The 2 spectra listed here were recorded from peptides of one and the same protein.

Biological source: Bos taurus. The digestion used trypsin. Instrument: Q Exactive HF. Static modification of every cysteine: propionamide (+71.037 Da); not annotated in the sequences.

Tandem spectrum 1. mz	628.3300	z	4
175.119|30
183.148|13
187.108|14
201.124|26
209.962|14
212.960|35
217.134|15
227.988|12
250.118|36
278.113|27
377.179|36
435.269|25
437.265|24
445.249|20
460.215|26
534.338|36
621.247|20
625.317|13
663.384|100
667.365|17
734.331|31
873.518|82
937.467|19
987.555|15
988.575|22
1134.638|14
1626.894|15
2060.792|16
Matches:
- NYVEDIPFLSPTFNPLEVFIR - 99%
Marked peaks: y1 175.119, int. LS 201.124, a2 250.118, b2 278.113, b3 377.179, y3 435.269, y7 2+ 437.265, int. PTFN 460.215, y4 534.338, b5 621.247, y5 663.384, b6 734.331, y7 873.518, y8 987.555, y9 1134.638

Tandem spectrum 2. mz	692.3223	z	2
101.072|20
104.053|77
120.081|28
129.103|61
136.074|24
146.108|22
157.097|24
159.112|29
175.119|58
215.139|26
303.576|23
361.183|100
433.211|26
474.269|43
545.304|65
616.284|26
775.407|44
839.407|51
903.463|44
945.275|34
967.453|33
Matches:
- VGMEQM(ox)FALGER - 99%
Marked peaks: immonium Q 101.072, immonium M 104.053, immonium F 120.081, a2 129.103, b2 157.097, y1 175.119, y3 361.183, y4 474.269, y5 545.304, y7-CH4SO 775.407, y7 839.407, y8-CH4SO 903.463

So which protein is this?
Lysophosphatidic acid phosphatase type 6 (ACP6, A6H757).

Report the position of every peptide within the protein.
VGMEQMFALGER (128-139), NYVEDIPFLSPTFNPLEVFIR (143-163).

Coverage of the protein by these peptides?
8% coverage, from 33 of 429 residues.